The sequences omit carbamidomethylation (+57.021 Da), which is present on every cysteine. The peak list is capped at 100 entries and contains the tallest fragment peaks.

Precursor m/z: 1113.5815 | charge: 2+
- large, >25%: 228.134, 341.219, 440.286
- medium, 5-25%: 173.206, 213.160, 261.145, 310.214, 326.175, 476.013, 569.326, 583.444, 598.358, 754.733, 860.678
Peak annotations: 261.145 -> y(2) +IE, 228.134 -> b(2) +[+43.0058]-AI, 341.219 -> b(3) +L, 440.286 -> b(4) +V, 569.326 -> b(5) +E, 213.160 -> internal LV, 310.214 -> internal PLV
Candidates, best first: {"[+43.0058]-AILVESGQPVEFDEPLVVIE": 0.40}

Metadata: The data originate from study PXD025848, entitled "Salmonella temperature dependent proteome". Sampled organism(s): Salmonella enterica subsp. enterica serovar Typhimurium str. 14028S. Late-log cells lysed in 9.3 M urea; DTT reduction, iodoacetamide alkylation, LysC/trypsin digestion; nano-LC on PepMap C18 (50 cm, 180 min gradient) with Q Exactive Plus, data-dependent MS/MS, label-free quantification. Recorded for this sample: strain: 14028s (NCTC 12023); genotype: wild type; material: whole cell lysate; treatment: growth temperature 20 °C; medium: LB medium. Digest: trypsin.